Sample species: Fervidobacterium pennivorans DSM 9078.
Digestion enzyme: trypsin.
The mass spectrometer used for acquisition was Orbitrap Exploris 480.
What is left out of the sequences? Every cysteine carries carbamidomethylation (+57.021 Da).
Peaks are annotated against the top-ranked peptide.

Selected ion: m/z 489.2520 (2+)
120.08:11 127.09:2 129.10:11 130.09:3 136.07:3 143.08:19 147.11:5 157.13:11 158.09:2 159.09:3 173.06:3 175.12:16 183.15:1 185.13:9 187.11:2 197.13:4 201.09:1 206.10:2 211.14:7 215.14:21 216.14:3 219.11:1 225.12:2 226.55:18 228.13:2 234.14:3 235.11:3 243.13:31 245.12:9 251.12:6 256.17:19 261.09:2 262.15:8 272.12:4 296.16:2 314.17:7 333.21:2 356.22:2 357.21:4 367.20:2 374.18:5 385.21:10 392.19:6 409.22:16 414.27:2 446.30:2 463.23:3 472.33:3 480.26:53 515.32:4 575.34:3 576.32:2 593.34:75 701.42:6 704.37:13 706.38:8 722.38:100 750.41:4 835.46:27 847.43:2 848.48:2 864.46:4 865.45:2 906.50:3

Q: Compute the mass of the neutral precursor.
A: First m/z − 1.00728, then × 2: 976.489 Da.

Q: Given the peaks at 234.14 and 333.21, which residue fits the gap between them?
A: That is a gap of 99.07, so it matches valine (V) (residue mass 99.07).

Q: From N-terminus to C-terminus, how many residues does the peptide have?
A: A total of 9 residues.

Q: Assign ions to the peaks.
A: 147.11 [y1], 234.14 [y2], 333.21 [y3], 446.30 [y4], 575.34 [y5], 706.38 [y6], 173.06 [b2], 272.12 [b3], 129.10 [y1-H2O], 130.09 [y1-NH3], 215.14 [y4-NH3^2+]

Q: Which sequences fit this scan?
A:
1. DGVMELVSK (confidence 99%)
Another precursor seems to contribute: AAIEIAFSR, charge 2, m/z 489.27; its peaks: 143.08 [b2], 175.12 [y1], 256.17 [b3], 262.15 [y2], 385.21 [b4], 409.22 [y3], 480.26 [y4], 593.34 [y5], 722.38 [y6], 835.46 [y7], 906.50 [y8]